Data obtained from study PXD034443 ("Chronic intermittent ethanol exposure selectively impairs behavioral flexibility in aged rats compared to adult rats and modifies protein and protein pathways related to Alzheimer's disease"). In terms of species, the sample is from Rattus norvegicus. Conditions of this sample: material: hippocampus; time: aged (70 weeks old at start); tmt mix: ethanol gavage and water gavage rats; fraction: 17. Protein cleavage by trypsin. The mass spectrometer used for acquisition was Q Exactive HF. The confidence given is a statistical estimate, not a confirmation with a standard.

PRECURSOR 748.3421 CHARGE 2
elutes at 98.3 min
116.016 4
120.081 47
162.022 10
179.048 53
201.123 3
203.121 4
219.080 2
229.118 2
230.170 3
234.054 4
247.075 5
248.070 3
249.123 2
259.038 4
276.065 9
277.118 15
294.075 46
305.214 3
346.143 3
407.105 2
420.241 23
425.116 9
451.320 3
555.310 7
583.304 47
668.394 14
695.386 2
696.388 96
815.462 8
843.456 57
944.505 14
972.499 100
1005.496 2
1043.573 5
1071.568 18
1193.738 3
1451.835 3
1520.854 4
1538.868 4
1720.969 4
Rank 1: [TMTpro]-DYIFEVMDC[Carbamidomethyl], probability 99%
Mods: a TMTpro tag on the N-terminus and carbamidomethylation on C9
Monoisotopic mass: 1494.6695 Da
Precursor mass error: +0.1 ppm
Intensity explained: 91%
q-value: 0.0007
Neutral mass: 1494.670 Da
Cleavage: one end was not made by the enzyme
Stretches of unproven order: none
Marked peaks: b5 972.499, b3 696.388, b4 843.456, y1 179.048, F immonium 120.081, b2 583.304, y2 294.075, b1 420.241, b6 1071.568, int FE 277.118, a5 944.505, a3 668.394, y2-18 276.065, y3 425.116, a4 815.462, a2 555.310, int MD 247.075, a6 1043.573, whole tag 305.214, int EV-28 201.123, int VMD 346.143, int FE-28 249.123, y3-18 407.105, int MD-28 219.080, int EV 229.118